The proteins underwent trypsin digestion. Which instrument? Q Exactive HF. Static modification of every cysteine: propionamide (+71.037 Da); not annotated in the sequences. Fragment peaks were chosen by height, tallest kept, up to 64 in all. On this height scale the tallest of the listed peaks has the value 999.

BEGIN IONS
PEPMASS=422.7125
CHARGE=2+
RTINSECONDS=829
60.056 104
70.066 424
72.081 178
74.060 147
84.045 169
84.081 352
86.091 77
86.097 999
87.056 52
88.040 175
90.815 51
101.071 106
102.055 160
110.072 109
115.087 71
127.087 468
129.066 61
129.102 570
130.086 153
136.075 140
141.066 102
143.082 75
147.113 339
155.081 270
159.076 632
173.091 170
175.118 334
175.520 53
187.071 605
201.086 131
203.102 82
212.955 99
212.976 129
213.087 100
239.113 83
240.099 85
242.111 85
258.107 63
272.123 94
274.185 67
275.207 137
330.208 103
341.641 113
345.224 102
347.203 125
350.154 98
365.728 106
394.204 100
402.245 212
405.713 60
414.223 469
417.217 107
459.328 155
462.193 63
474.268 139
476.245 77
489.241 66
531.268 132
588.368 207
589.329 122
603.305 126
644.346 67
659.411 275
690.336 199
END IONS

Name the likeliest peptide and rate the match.
GPSEEAVR
Estimated confidence: 0.99
Other candidates: -

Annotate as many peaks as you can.
a(2) = 127.087, imm(P) = 70.066, y(1) = 175.118, b(2) = 155.081, y(6) = 690.336, imm(V) = 72.081, imm(E-H2O) = 84.045, imm(E) = 102.055, y(4) = 474.268, y(5) = 603.305, y(3) = 345.224, y(7)²⁺ = 394.204, b(3) = 242.111, y(2) = 274.185

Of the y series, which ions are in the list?
y1, y2, y3, y4, y5, y6 and y7.

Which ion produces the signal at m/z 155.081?
m/z 155.081 represents b(2), namely the first 2 residues (GP), charge 1+.

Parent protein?
Paralemmin-1 (PALM, F1N3Q4), residues 259 to 266.

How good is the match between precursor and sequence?
Error in ppm: +2.1 (calculated m/z 422.7116).